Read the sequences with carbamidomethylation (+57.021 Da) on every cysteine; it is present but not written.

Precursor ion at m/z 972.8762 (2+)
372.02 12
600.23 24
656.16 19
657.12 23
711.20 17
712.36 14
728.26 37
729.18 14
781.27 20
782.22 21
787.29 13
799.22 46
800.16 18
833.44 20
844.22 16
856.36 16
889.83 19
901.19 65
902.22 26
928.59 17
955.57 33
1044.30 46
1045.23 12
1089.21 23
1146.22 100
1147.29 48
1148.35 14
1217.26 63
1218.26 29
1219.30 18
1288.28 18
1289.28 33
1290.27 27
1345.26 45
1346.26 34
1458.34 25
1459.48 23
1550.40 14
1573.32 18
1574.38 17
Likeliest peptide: NDAADLGAAGGMGGMGGM[+15.9949]GGMM
P(correct): 70%
Other possibilities: NDAADLGAAGGMGGMGGMGGM[+15.9949]M (prob. 25%)
Organism: Escherichia coli
Interpreted peaks for the first candidate: b4 at 372.02, b6 at 600.23, y7 at 656.16, b7 at 657.12, b8-NH3 at 711.20, b8 at 728.26, b8+i at 729.18, b9-H2O at 781.27, b9-NH3 at 782.22, y8 at 787.29, b9 at 799.22, b9+i at 800.16, y9 at 844.22, b10 at 856.36, y10 at 901.19, y10+i at 902.22, b12 at 1044.30, b12+i at 1045.23, y12 at 1089.21, y13 at 1146.22, y13+i at 1147.29, y14 at 1217.26, y14+i at 1218.26, y15 at 1288.28, b15 at 1289.28, b15+i at 1290.27, y16 at 1345.26, y16+i at 1346.26, y17 at 1458.34, y17+i at 1459.48, b18 at 1550.40, y18 at 1573.32, y18+i at 1574.38

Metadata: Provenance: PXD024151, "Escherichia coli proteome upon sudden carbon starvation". Origin (species): Escherichia coli. Recorded for this sample: material: cells. Enzymatic digestion was performed using trypsin. Measured on LTQ Orbitrap Elite (CID). Low-resolution MS/MS; allow 0.5 m/z on fragment masses.